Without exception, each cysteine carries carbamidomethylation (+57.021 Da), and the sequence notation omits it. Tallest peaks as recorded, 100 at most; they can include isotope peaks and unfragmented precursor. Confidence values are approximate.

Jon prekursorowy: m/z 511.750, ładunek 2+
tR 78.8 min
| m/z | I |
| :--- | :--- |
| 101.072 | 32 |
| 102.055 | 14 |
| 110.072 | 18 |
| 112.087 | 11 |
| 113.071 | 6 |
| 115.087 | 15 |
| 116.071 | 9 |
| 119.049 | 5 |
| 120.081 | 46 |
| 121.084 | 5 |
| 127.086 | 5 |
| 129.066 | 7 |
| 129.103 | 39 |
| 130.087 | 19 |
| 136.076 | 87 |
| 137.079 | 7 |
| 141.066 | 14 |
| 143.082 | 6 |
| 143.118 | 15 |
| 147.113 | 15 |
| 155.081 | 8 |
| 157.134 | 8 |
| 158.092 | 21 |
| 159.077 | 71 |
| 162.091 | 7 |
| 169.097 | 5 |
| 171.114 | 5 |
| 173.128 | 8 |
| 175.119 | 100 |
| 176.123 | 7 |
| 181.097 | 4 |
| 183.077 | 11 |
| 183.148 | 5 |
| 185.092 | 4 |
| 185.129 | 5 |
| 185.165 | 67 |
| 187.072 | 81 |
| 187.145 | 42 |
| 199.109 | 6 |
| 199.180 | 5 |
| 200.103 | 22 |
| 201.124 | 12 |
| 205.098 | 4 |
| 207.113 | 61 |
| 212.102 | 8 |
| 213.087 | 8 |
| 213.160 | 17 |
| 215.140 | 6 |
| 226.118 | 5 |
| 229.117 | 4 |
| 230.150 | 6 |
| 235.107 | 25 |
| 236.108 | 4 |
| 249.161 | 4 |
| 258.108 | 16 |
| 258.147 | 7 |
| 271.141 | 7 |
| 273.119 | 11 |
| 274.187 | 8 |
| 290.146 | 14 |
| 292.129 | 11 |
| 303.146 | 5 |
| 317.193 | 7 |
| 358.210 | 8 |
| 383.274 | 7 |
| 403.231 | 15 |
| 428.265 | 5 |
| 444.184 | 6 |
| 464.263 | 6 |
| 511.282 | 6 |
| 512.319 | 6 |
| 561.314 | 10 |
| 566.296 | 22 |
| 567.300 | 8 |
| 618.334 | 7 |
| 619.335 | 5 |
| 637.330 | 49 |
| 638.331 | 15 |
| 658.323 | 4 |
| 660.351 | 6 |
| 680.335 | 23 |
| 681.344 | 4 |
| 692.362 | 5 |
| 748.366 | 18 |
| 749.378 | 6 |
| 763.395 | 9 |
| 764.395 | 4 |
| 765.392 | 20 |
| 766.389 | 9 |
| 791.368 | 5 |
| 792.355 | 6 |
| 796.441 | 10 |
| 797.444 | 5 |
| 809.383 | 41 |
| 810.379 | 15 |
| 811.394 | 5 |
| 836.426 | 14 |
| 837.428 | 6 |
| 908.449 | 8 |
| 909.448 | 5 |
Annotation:
imm(Q): 101.072
imm(R-NH3): 112.087
imm(Y): 136.076
imm(Y) M+1: 137.079
y1-NH3: 158.092
a2: 159.077
y1: 175.119
y1 M+1: 176.123
b2: 187.072
b3: 258.108
internal AAQ: 271.141
y2-NH3: 273.119
y2: 290.146
y3: 403.231
y4: 566.296
y4 M+1: 567.300
y5: 637.330
y5 M+1: 638.331
y6-NH3: 748.366
y6: 765.392
y6 M+1: 766.389
y7: 836.426
y7 M+1: 837.428
Call: DAAQAYIDR, 0.99
Mods: none | Elemental formula: C43H67N13O16 | Intensity explained: 42% | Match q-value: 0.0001 | Protein match: DNA polymerase I (polA, A0ABR4REW5) | Species: Bordetella bronchiseptica | Neutral mass: 1021.485 Da | Order not fixed by the main ion series: D1-A2

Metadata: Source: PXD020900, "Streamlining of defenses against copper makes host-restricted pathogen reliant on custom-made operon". Source organism: Bordetella bronchiseptica. Protease: trypsin. The instrument in this experiment was Q Exactive.